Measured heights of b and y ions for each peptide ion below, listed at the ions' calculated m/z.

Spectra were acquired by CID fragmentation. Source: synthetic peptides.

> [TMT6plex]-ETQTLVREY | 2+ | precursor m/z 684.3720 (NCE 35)
[311.1237 2] [y2]
[359.2128 31] [b1]
[454.7455 2] [y7²⁺]
[460.2605 11] [b2]
[467.2249 13] [y3]
[529.3138 100] [b7²⁺]
[566.2933 11] [y4]
[588.3190 25] [b3]
[593.8351 69] [b8²⁺]
[679.3774 4] [y5]
[689.3668 20] [b4]
[780.4250 16] [y6]
[802.4508 62] [b5]
[901.5192 52] [b6]
[908.4836 15] [y7]
[1009.5313 53] [y8]

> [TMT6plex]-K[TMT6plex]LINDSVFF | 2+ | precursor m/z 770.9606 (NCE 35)
[313.1547 4] [y2]
[464.3232 5] [b4²⁺]
[521.8367 77] [b5²⁺]
[565.3527 57] [b6²⁺]
[587.4281 4] [b1]
[614.8869 100] [b7²⁺]
[688.4211 57] [b8²⁺]
[700.5121 3] [b2]
[728.3250 1] [y6]
[813.5963 4] [b3]
[927.6392 1] [b4]
[1042.6661 2] [b5]
[1129.6981 3] [b6]
[1228.7666 7] [b7]

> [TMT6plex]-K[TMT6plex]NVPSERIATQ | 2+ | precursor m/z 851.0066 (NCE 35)
[248.1241 2] [y2]
[402.7141 2] [y7²⁺]
[432.2453 1] [y4]
[492.8158 5] [b5²⁺]
[557.3370 12] [b6²⁺]
[587.4281 36] [b1]
[588.3464 51] [y5]
[635.3876 62] [b7²⁺]
[691.9296 20] [b8²⁺]
[701.4710 56] [b2]
[717.3890 7] [y6]
[727.4482 73] [b9²⁺]
[777.9720 100] [b10²⁺]
[800.5394 79] [b3]
[804.4210 9] [y7]
[897.5922 3] [b4]
[901.4738 99] [y8]
[984.6243 10] [b5]
[1000.5422 24] [y9]
[1113.6669 45] [b6]
[1114.5851 56] [y10]
[1382.8521 3] [b8]
[1453.8892 4] [b9]
[1554.9368 4] [b10]

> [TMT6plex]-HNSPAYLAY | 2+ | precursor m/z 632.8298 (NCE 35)
[253.1183 2] [y2]
[366.2024 2] [y3]
[367.2291 1] [b1]
[368.7006 4] [b5²⁺]
[450.2323 42] [b6²⁺]
[506.7743 95] [b7²⁺]
[529.2657 3] [y4]
[542.2928 100] [b8²⁺]
[568.3041 4] [b3]
[600.3028 2] [y5]
[697.3555 3] [y6]
[736.3940 5] [b5]
[899.4573 11] [b6]
[1012.5413 3] [b7]